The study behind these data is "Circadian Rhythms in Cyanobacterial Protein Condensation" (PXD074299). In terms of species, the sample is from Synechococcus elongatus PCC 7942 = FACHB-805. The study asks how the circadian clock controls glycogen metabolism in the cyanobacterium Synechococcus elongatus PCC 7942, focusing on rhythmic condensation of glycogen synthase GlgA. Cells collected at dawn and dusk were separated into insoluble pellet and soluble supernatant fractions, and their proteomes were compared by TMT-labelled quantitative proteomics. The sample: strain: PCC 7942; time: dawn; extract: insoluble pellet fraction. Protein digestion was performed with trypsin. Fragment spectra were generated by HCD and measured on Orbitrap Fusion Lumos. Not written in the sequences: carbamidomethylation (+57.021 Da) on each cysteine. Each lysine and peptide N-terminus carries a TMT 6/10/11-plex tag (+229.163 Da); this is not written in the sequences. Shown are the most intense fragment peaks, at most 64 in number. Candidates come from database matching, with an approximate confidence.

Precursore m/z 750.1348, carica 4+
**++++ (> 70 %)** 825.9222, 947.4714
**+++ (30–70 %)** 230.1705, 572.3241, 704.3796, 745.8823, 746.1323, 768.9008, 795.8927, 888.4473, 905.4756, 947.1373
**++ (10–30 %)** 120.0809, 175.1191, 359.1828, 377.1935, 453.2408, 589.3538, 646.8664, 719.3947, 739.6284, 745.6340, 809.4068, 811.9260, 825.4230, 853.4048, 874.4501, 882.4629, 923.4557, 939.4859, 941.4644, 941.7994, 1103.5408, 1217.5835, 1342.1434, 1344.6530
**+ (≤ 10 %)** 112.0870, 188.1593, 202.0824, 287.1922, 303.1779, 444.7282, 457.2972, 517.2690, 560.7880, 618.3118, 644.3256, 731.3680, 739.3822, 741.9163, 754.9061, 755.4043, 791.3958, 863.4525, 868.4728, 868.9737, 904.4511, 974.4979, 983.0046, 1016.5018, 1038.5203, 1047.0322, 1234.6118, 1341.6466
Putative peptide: GGLDFTKDDENINSQPFQRW[+15.9949]R
Assignment confidence: 90%
Precursor error: -1.5 ppm | Explained intensity: 72% | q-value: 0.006 | Protein match: Ribulose bisphosphate carboxylase large chain (cbbL, Q31NB3) | Location: 192-212 | Protein's organism: Synechococcus elongatus | Neutral mass: 2996.510 Da | Order not shown by the fragments: G2-L3, T6-K7, P16-R19
Peaks accounted for:
175.12 y1+
377.19 y2+
905.48 y6+
453.24 y6++
517.27 y7++
560.79 y8++
1234.61 y9+
731.37 y11++
795.89 y12++
853.40 y13++
809.41 y17+++
904.45 y20+++
287.19 b1+
457.30 b3+
572.32 b4+
719.39 b5+
589.35 b7++
646.87 b8++
704.38 b9++
768.90 b10++
825.92 b11++
882.46 b12++
939.49 b13++
983.00 b14++
1047.03 b15++
874.45 b19+++
359.18 y2-H2O+
644.33 y4-NH3+
791.40 y5-NH3+
888.45 y6-NH3+
444.73 y6-NH3++
1016.50 y7-NH3+
1103.54 y8-NH3+
1217.58 y9-NH3+
974.50 b14-NH3++
1038.52 b15-NH3++
745.63 parent-H2O++++
745.88 parent-NH3++++
202.08 internal NS
112.09 imm R-NH3
120.08 imm F
230.17 tag ion
746.13 parent-NH3++++ 13C